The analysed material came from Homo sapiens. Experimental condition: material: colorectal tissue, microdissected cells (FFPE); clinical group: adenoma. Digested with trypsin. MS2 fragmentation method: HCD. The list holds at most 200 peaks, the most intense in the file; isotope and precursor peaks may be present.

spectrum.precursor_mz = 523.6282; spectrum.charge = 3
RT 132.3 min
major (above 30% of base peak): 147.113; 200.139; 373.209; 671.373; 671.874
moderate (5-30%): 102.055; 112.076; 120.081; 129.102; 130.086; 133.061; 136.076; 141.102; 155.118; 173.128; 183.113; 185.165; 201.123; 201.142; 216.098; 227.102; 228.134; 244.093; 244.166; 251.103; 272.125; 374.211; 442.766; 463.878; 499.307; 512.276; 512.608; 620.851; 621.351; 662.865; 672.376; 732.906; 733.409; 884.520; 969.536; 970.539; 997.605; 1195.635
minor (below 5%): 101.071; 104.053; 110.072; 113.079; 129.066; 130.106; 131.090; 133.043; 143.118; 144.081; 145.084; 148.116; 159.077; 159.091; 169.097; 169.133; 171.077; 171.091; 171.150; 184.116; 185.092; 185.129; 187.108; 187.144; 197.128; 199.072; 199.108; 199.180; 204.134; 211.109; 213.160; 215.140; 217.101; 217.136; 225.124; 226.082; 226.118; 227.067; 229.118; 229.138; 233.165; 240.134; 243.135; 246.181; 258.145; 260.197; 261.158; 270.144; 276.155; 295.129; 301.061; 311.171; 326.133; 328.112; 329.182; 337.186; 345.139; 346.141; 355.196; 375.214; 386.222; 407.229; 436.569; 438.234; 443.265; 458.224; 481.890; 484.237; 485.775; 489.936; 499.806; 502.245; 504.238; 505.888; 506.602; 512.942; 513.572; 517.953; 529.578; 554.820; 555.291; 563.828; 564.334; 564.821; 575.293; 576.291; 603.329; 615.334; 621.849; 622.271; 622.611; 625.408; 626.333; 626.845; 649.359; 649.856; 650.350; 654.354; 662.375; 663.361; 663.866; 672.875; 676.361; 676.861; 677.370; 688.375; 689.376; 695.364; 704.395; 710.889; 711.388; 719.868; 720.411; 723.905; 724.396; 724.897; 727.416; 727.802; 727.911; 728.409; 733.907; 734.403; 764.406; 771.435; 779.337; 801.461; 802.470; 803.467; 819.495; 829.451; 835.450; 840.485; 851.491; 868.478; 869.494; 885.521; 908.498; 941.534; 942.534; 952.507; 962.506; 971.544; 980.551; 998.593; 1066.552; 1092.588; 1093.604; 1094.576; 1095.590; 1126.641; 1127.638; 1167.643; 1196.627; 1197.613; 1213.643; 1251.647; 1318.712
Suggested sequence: NITNELLRIEPEK (confident, 99%)
Elemental formula: C68H117N19O23; Calculated monoisotopic mass: 1567.8570 Da; Cleavages seen: 11 of 12; Protein match: Periplakin (PPL, O60437); Protein's organism: Homo sapiens; Measured neutral mass: 1567.863 Da; Residues the ladder does not order: I9-E10
Peak identities:
ion	m/z
Imm-E	102.06
y1-H2O	129.10
y1-NH3	130.09
y1-H2O isotope	130.11
y1-NH3 isotope	131.09
y1	147.11
y1 isotope	148.12
y3++	187.11
int. IT-CO	187.14
int. IT-H2O	197.13
int. EP-CO	199.11
a2	200.14
a2 isotope	201.14
b2-NH3	211.11
int. IT	215.14
int. TN	216.10
int. TN isotope	217.10
int. EL-H2O	225.12
int. NE-H2O	226.08
int. EP	227.10
b2	228.13
b2 isotope	229.14
int. EL	243.14
int. NE	244.09
y2-H2O	258.15
y2	276.16
b3-H2O	311.17
b3	329.18
int. TNE	345.14
int. TNE isotope	346.14
y3-H2O	355.20
y3	373.21
y3 isotope	374.21
y3 2nd isotope	375.21
y6++	386.22
y7++	442.77
y7++ isotope	443.27
int. ITNE	458.22
y4-H2O	484.24
y8++	499.31
y8++ isotope	499.81
precursor-NH3+++	517.95
y9-H2O++	554.82
y9++	563.83
y9++ isotope	564.33
y5	615.33
y10++	620.85
y10++ isotope	621.35
y10++ 2nd isotope	621.85
y11-NH3++	662.87
y11-NH3++ isotope	663.36
y11-NH3++ 2nd isotope	663.87
y11++	671.37
y11++ isotope	671.87
y11++ 2nd isotope	672.38
y11++ 3rd isotope	672.88
y12++	727.91
y12++ isotope	728.41
y6	771.44
y7	884.52
y7 isotope	885.52
y8	997.61
y9	1126.64
y9 isotope	1127.64